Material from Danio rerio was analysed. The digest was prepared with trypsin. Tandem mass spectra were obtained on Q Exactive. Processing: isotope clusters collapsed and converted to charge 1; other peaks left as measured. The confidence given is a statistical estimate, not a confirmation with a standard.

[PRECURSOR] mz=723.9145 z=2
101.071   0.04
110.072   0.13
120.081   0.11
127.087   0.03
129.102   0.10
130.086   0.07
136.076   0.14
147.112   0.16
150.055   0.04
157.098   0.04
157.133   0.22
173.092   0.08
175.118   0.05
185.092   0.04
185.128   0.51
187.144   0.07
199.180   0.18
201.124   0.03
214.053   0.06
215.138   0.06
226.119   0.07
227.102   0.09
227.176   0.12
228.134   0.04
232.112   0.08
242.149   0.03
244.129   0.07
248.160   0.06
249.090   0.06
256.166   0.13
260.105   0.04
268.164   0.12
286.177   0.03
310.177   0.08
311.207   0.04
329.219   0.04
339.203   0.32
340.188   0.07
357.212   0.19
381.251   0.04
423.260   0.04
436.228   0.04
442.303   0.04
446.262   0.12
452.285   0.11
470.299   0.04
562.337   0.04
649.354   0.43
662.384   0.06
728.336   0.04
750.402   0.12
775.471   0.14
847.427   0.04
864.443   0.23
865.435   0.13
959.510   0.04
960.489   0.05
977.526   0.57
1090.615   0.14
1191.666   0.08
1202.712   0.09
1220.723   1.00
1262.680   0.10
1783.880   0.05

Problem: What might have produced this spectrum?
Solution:
- IAATILNTPELYK [99%]

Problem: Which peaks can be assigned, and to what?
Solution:
147.112,y1
310.177,y2
423.260,y3
649.354,y5
750.402,y6
864.443,y7
977.526,y8
1090.615,y9
1191.666,y10
185.128,b2
256.166,b3
357.212,b4
470.299,b5
129.102,y1-H2O
130.086,y1-NH3
847.427,y7-NH3
959.510,y8-H2O
339.203,b4-H2O
452.285,b5-H2O
157.133,a2
329.219,a4
442.303,a5
173.092,AT internal
187.144,TI-CO internal
199.180,IL-CO internal
215.138,TI internal
226.119,AAT-H2O internal
227.102,PE internal
227.176,IL internal
228.134,LN internal
244.129,AAT internal
268.164,ATI-H2O internal
286.177,ATI internal
340.188,PEL internal
136.076,immonium Y

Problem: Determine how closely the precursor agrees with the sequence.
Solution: The m/z should be 723.9138 in theory, so the error is +1.0 ppm.

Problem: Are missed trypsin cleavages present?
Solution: Zero.

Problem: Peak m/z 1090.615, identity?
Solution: m/z 1090.615 is due to y9, that is, the last 9 residues (ILNTPELYK), charge 1+.